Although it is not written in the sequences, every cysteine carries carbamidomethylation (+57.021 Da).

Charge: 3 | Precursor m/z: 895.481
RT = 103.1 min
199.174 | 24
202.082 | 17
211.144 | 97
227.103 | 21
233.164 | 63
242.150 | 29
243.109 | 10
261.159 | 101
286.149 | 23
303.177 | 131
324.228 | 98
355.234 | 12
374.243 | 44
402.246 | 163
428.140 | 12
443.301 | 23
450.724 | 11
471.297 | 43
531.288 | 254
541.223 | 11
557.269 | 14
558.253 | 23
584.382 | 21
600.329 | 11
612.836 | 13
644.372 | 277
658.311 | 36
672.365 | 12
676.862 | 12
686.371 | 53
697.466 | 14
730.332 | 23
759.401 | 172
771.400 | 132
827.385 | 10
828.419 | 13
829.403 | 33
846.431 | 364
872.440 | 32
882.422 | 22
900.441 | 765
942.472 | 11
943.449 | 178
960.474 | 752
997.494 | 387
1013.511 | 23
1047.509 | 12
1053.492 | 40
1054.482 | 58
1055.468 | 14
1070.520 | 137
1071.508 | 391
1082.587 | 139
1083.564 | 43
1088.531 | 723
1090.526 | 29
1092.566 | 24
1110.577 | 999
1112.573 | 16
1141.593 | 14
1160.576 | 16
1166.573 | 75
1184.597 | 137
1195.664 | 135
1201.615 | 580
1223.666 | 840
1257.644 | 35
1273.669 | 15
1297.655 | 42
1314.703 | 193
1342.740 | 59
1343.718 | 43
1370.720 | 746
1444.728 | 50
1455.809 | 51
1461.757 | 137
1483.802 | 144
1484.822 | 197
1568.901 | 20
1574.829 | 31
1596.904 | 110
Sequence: AVDRDTLEPILFLLQNSDIEVQR 99%
Mods: none | Molecular formula: C118H194N32O39 | Monoisotopic mass: 2683.4181 Da | Explained intensity: 90% | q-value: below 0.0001 | Protein's organism: Sordaria macrospora
Explained peaks: int(NS) at 202.082 | int(PI) at 211.144 | int(EP) at 227.103 | int(LF-CO) at 233.164 | int(LQ) at 242.150 | int(QN) at 243.109 | int(LF) at 261.159 | y(2)-NH3+ at 286.149 | y(2)+ at 303.177 | int(PIL) at 324.228 | int(LLQ) at 355.234 | int(ILF) at 374.243 | y(3)+ at 402.246 | b(8)++ at 450.724 | int(PILF) at 471.297 | y(4)+ at 531.288 | b(5)+ at 557.269 | int(PILFL) at 584.382 | y(5)+ at 644.372 | b(6)+ at 658.311 | b(12)-H2O++ at 676.862 | int(PILFLL) at 697.466 | y(6)+ at 759.401 | b(7)+ at 771.400 | y(7)-H2O+ at 828.419 | y(7)-NH3+ at 829.403 | y(7)+ at 846.431 | b(8)+ at 900.441 | y(8)-NH3+ at 943.449 | y(8)+ at 960.474 | b(9)+ at 997.494 | y(9)-H2O+ at 1070.520 | y(9)-NH3+ at 1071.508 | a(10)+ at 1082.587 | y(9)+ at 1088.531 | b(10)-H2O+ at 1092.566 | b(10)+ at 1110.577 | y(10)-NH3+ at 1184.597 | a(11)+ at 1195.664 | y(10)+ at 1201.615 | b(11)+ at 1223.666 | y(11)+ at 1314.703 | a(12)+ at 1342.740 | b(12)+ at 1370.720 | y(12)+ at 1461.757 | b(13)+ at 1483.802 | a(14)+ at 1568.901 | b(14)+ at 1596.904

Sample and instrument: The sample analysed here came from Sordaria macrospora. Conditions of this sample: strain: R19027 (wild type); genotype: wild type; genome: PRJNA391581; material: mycelium; time: 7 days; medium: BMM liquid medium; method: trypsin digestion, pH 8. The enzyme used for digestion was trypsin.